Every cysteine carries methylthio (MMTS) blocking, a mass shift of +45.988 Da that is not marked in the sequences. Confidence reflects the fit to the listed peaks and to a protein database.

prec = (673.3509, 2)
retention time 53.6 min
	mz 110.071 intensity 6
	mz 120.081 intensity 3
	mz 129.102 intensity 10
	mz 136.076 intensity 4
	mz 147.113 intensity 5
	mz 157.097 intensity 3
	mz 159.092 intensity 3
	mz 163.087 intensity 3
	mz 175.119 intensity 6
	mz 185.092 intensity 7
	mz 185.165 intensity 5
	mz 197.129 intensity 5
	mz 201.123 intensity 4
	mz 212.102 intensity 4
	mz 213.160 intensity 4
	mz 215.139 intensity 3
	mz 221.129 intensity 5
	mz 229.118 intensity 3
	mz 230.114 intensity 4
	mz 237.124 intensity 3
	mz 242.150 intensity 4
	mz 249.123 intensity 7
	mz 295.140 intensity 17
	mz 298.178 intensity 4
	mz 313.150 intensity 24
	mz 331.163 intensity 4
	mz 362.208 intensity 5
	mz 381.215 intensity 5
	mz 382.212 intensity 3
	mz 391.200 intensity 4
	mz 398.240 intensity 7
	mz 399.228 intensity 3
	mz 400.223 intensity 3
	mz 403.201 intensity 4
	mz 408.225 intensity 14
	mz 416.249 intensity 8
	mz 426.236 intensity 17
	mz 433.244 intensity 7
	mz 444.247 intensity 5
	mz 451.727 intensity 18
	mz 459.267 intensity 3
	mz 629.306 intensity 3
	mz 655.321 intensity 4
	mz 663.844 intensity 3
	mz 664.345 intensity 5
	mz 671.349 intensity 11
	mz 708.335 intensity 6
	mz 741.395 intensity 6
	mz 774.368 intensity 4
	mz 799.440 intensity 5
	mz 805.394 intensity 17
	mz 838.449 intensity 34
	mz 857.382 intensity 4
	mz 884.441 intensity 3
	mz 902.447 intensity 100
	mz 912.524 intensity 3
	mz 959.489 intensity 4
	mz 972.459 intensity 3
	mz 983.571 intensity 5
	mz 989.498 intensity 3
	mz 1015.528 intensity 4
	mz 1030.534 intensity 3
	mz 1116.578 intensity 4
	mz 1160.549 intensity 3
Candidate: GATTLPPPSVM[+15.9949]MK (0.55); GATTLPPPSVMM[+15.9949]K (0.45)
From protein: Flavin-containing monooxygenase 1 (Fmo1, P36365) | Protein positions: 395-407 | Protein's organism: Rattus norvegicus | Measured neutral mass: 1344.687 Da
Peak annotations, assuming the first:
147.113: y1
708.335: y6
805.394: y7
403.201: y7²⁺
902.447: y8
451.727: y8²⁺
1015.528: y9
1116.578: y10
230.114: b3
331.163: b4
444.247: b5
129.102: y1-H2O
741.395: y7-CH4SO
838.449: y8-CH4SO
884.441: y8-H2O
212.102: b3-H2O
313.150: b4-H2O
426.236: b5-H2O
416.249: a5
664.345: precursor-H2O²⁺
157.097: int. PS-CO
185.092: int. PS
197.129: int. TL-H2O
215.139: int. TL
381.215: int. PPSV

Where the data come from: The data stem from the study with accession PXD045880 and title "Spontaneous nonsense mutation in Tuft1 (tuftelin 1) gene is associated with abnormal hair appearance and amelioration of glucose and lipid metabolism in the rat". In terms of species, the sample is from Rattus norvegicus. The study asks how a spontaneous nonsense mutation in the Tuft1 gene, found in the BXH6 recombinant inbred rat strain, affects glucose and lipid metabolism. Liver proteomes of four wild-type and four Tuft1 mutant BXH6 rats were compared by label-free DDA proteomics. The sample: strain: BXH6 recombinant inbred; material: liver; genotype: wild type. The peptides come from proteins digested with trypsin. Instrument and fragmentation method: Orbitrap Exploris 480, HCD.